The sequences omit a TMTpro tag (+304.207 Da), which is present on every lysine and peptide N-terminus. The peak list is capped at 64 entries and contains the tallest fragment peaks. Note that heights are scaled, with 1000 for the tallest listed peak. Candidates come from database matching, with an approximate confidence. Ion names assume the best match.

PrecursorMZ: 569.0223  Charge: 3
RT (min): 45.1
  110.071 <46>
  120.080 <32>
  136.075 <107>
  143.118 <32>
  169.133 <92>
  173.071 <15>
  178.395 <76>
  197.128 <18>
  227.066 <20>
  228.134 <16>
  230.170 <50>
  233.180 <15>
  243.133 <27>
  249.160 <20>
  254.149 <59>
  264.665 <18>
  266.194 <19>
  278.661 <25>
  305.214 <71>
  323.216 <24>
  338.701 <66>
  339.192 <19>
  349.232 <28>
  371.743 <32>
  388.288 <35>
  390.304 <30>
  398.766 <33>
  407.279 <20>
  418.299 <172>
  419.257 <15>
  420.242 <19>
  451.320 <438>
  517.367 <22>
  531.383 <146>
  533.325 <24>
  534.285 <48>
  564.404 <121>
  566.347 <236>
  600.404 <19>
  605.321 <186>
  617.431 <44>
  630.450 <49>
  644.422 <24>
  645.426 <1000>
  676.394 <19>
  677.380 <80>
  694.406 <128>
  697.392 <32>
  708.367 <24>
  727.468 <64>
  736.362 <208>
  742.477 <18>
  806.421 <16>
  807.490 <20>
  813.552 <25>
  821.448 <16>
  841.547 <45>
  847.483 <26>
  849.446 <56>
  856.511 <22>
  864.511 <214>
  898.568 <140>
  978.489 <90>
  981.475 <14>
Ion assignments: [(451.32, "y1"), (566.35, "y2"), (694.41, "y3"), (807.49, "y4"), (864.51, "y5"), (418.30, "b1"), (531.38, "b2"), (645.43, "b3"), (742.48, "b4"), (841.55, "b5"), (898.57, "b6"), (676.39, "y3-H2O"), (677.38, "y3-NH3"), (338.70, "y3-H2O²⁺"), (339.19, "y3-NH3²⁺"), (847.48, "y5-NH3"), (390.30, "a1"), (617.43, "a3"), (813.55, "a5"), (169.13, "internal PV-CO"), (197.13, "internal PV"), (228.13, "internal LN"), (254.15, "internal PVG"), (305.21, "tag ion")]
Candidate: LLNPVGLQDK
Confidence: 99%
Alternative assignments: none in contention
Modified residues: only the fixed ones | Monoisotopic mass: 1704.0431 Da | Error: +1.2 ppm | Bond coverage: 9 of 9 | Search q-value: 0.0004 | From protein: Phosphoacetylglucosamine mutase (PCM1, P38628) | Protein's organism: Saccharomyces cerevisiae

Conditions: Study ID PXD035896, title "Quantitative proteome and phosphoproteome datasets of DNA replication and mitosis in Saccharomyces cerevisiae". The biological source of the sample is Saccharomyces cerevisiae. The sample: strain: W303; material: cells; genotype: wild type; medium: YEPD (yeast extract, peptone, glucose); method: TMT isobaric labelling. Protein digestion was performed with trypsin. The fragmentation method was HCD.